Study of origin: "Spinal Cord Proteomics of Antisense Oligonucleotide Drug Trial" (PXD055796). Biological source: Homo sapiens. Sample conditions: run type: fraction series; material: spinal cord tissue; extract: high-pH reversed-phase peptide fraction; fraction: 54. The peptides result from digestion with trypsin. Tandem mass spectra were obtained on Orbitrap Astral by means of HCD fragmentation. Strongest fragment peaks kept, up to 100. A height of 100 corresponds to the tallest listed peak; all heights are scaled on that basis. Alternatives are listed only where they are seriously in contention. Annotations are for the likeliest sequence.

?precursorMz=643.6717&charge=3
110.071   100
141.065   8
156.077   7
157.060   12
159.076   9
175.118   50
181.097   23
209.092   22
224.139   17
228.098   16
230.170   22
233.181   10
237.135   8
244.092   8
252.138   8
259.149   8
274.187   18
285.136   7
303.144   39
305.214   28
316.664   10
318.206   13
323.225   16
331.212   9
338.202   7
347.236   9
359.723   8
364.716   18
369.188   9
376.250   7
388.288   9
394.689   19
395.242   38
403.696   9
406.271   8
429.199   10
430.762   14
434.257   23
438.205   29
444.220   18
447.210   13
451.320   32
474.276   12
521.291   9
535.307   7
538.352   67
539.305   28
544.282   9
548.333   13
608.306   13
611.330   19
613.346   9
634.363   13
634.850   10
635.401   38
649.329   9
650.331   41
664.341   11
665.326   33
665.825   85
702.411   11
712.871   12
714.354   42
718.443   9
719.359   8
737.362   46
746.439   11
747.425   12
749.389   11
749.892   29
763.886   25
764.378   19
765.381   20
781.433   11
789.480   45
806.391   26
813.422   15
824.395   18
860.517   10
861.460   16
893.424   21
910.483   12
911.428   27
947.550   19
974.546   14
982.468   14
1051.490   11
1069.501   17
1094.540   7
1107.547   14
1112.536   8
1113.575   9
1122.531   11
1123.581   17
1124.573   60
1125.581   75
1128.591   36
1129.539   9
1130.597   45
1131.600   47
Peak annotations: 451.320 -> y1 +K[TMTpro], 538.352 -> y2 +S, 635.401 -> y3 +P, 318.206 -> y3^2, 718.443 -> y4 +T[Dehydrated], 359.723 -> y4^2, 789.480 -> y5 +A, 395.242 -> y5^2, 860.517 -> y6 +A, 430.762 -> y6^2, 947.550 -> y7 +S, 474.276 -> y7^2, 434.257 -> b1 +[TMTpro]-E, 535.307 -> b2 +T, 650.331 -> b3 +D, 737.362 -> b4 +S, 824.395 -> b5 +S, 911.428 -> b6 +S, 982.468 -> b7 +A, 1069.501 -> b8 +S, 719.359 -> b4-H2O, 806.391 -> b5-H2O, 893.424 -> b6-H2O, 1051.490 -> b8-H2O, 1122.531 -> b9-H2O, 305.214 -> whole tag
Proposed peptide: [TMTpro]-ETDSSSASAAT[Dehydrated]PSK[TMTpro]
Estimated probability: 90%
Next best: none in contention
Modifications: a TMTpro tag on the N-terminus, dehydration on T11 and a TMTpro tag on K14; Molecular formula: C68[13C]14H135N17[15N]4O31; Monoisotopic mass: 1927.9984 Da; Mass error: -2.7 ppm; Intensity explained: 30%; Source protein: Ubiquitin carboxyl-terminal hydrolase 14 (USP14, P54578); Protein positions: 225-238; Order not shown by the fragments: none